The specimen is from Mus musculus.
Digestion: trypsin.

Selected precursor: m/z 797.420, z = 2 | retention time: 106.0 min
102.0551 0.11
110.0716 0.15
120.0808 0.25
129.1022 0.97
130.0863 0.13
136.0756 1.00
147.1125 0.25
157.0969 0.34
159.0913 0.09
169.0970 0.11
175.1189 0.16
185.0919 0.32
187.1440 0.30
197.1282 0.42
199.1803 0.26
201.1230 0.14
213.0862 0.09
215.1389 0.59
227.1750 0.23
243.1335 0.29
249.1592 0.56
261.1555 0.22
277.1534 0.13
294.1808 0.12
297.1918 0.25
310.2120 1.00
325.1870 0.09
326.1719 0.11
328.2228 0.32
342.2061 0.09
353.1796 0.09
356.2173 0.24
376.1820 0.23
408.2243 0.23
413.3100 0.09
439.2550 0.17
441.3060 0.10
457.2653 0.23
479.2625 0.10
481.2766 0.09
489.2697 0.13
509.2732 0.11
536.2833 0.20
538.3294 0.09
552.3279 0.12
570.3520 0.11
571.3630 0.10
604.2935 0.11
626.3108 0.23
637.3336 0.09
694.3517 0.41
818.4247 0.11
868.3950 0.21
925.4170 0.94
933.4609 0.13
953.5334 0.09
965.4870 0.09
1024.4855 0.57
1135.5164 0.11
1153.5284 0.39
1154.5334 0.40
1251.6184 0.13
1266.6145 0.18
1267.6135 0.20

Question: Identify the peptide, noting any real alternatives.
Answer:
* LTLLEVGC[Propionamide]GTGANFK: fairly confident

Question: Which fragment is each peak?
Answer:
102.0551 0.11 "Imm-E"
110.0716 0.15 "unknown"
120.0808 0.25 "Imm-F"
129.1022 0.97 "y1-H2O"
130.0863 0.13 "y1-NH3"
136.0756 1.00 "unknown"
147.1125 0.25 "y1"
157.0969 0.34 "internal-VG"
159.0913 0.09 "unknown"
169.0970 0.11 "unknown"
175.1189 0.16 "unknown"
185.0919 0.32 "unknown"
187.1440 0.30 "a2"
197.1282 0.42 "b2-H2O"
199.1803 0.26 "internal-LL-CO"
201.1230 0.14 "unknown"
213.0862 0.09 "unknown"
215.1389 0.59 "b2"
227.1750 0.23 "internal-LL"
243.1335 0.29 "internal-LE"
249.1592 0.56 "unknown"
261.1555 0.22 "unknown"
277.1534 0.13 "y2-NH3"
294.1808 0.12 "y2"
297.1918 0.25 "unknown"
310.2120 1.00 "b3-H2O"
325.1870 0.09 "unknown"
326.1719 0.11 "unknown"
328.2228 0.32 "b3"
342.2061 0.09 "unknown"
353.1796 0.09 "unknown"
356.2173 0.24 "internal-LLE"
376.1820 0.23 "unknown"
408.2243 0.23 "y3"
413.3100 0.09 "a4"
439.2550 0.17 "unknown"
441.3060 0.10 "b4"
457.2653 0.23 "internal-TLLE"
479.2625 0.10 "y4"
481.2766 0.09 "unknown"
489.2697 0.13 "unknown"
509.2732 0.11 "unknown"
536.2833 0.20 "y5"
538.3294 0.09 "unknown"
552.3279 0.12 "unknown"
570.3520 0.11 "b5"
571.3630 0.10 "unknown"
604.2935 0.11 "unknown"
626.3108 0.23 "unknown"
637.3336 0.09 "y6"
694.3517 0.41 "y7"
818.4247 0.11 "unknown"
868.3950 0.21 "y8"
925.4170 0.94 "y9"
933.4609 0.13 "unknown"
953.5334 0.09 "unknown"
965.4870 0.09 "unknown"
1024.4855 0.57 "y10"
1135.5164 0.11 "y11-H2O"
1153.5284 0.39 "y11"
1154.5334 0.40 "y11 M+1"
1251.6184 0.13 "unknown"
1266.6145 0.18 "y12"
1267.6135 0.20 "y12 M+1"

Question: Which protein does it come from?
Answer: Methyltransferase hypoxia inducible domain containing 1 (Methig1, Q76I26), residues 72 to 86 (not unique: other genes encoding it, 3).

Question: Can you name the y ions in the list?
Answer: y1, y2, y3, y4, y5, y6, y7, y8, y9, y10, y11 and y12.

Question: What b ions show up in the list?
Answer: b2, b3, b4 and b5.

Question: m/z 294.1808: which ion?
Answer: The peak at m/z 294.1808 is y2: the last 2 residues (FK), charge 1+.